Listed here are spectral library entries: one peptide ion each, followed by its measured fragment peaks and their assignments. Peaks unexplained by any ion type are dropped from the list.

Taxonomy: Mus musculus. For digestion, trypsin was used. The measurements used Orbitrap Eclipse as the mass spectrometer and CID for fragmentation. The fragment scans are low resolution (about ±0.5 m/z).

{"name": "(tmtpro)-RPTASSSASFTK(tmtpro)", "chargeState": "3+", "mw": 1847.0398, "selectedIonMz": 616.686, "mzs": [451.52, 496.33, 531.93, 552.44, 575.36, 595.58, 610.84, 639.75, 648.91, 699.40, 786.41, 857.45, 944.48, 1062.69, 1149.52], "intensities": [584, 82, 376, 999, 531, 243, 388, 318, 530, 761, 277, 96, 91, 109, 75], "label": ["y1", "b7(2+)", "b8(2+)", "y2", "b9(2+)", "y9(2+)", "precursor-H2O(3+)", "b10-H2O(2+)", "b10(2+)", "y3 or b11(2+)", "y4", "y5", "y6", "b8", "b9"]}
Match confidence: 99%

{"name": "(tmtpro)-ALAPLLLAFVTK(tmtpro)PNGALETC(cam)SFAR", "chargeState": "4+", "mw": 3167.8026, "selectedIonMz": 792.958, "mzs": [499.08, 534.51, 560.28, 608.05, 657.54, 662.05, 707.95, 741.39, 870.46, 877.96, 883.63, 915.11, 924.26, 928.49, 978.49, 996.75, 1051.71, 1087.14, 1322.60, 1323.51], "intensities": [554, 917, 58, 622, 765, 473, 165, 38, 52, 342, 114, 271, 505, 306, 151, 49, 386, 125, 999, 458], "label": ["b7(2+)", "b8(2+)", "b3", "b9(2+)", "b4", "y12(2+)", "b11(2+)", "y6", "y7", "y13(2+)", "b6", "b12-H2O(2+)", "b12(2+)", "y14(2+)", "y15(2+) or b7-H2O", "b7", "y16(2+)", "y17(2+)", "y12", "y12 isotope"]}
Match confidence: 99%

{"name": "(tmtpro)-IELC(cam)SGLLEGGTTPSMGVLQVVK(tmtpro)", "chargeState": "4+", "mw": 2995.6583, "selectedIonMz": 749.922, "mzs": [418.51, 451.40, 452.40, 550.49, 551.51, 596.05, 649.38, 660.66, 681.68, 717.52, 731.83, 767.98, 777.38, 809.69, 810.89, 820.55, 839.42, 904.36, 960.85, 964.45, 965.58, 1045.79, 1077.82], "intensities": [31, 336, 51, 691, 88, 218, 89, 338, 526, 177, 148, 76, 102, 635, 999, 50, 214, 203, 97, 81, 47, 115, 98], "label": ["b1", "y1", "y1 isotope", "y2", "y2 isotope", "b8(2+)", "y3", "b3 or b9(2+)", "y10(2+)", "b11(2+)", "y11(2+)", "b12(2+)", "y4", "b13-H2O(2+)", "y13(2+)", "b4", "y14(2+)", "y15(2+)", "y16(2+)", "b6", "b6 isotope", "y18(2+)", "b7"]}
Match confidence: 99%

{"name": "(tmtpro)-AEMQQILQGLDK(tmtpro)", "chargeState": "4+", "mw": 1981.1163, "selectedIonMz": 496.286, "mzs": [283.72, 318.74, 376.23, 382.80, 446.95, 451.33, 452.51, 489.40, 503.44, 505.46, 506.61, 546.05, 559.76, 566.51, 609.87, 624.02, 636.56, 652.59, 709.02, 892.53, 893.51], "intensities": [197, 115, 26, 154, 232, 240, 36, 160, 144, 132, 23, 153, 106, 755, 187, 49, 69, 999, 135, 50, 15], "label": ["y2(2+)", "b3(2+)", "b1", "b4(2+)", "b5(2+)", "y1", "y1 isotope", "y6(2+)", "b6(2+)", "b2", "b2 isotope", "y7(2+)", "b7(2+)", "y2", "y8(2+)", "b8(2+)", "b3", "b9(2+)", "b10(2+)", "b5", "b5 isotope"]}
Match confidence: 99%